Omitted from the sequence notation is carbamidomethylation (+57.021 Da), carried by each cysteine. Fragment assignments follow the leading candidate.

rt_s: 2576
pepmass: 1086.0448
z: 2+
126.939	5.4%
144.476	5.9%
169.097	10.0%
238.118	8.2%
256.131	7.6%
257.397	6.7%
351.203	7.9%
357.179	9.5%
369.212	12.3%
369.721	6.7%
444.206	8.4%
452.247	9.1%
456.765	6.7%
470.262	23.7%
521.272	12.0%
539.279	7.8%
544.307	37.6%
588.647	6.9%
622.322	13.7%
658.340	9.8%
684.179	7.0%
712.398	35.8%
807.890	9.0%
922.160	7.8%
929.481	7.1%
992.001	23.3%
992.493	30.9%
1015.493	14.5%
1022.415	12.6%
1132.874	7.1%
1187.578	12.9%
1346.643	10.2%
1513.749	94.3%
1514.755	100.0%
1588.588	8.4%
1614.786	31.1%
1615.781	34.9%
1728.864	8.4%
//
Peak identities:
- 169.097: internal PA
- 357.179: b4
- 369.212: internal PASI
- 444.206: b5
- 470.262: internal PASIT
- 539.279: b6-H2O
- 544.307: y6
- 658.340: b7
- 712.398: y8
- 807.890: y18^2
- 992.001: y22^2
- 1015.493: y11
- 1187.578: y13
- 1513.749: y17
- 1514.755: y17+i
- 1614.786: y18
- 1615.781: y18+i
Possible identities:
* STPASITPASATASSEPAPASAAK - probable
Intensity explained: 71% | Bonds covered: 9 of 23

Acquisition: Sample species: Homo sapiens. Recorded for this sample: method: Q Exactive, LC-MS/MS. Peptides were fragmented with HCD.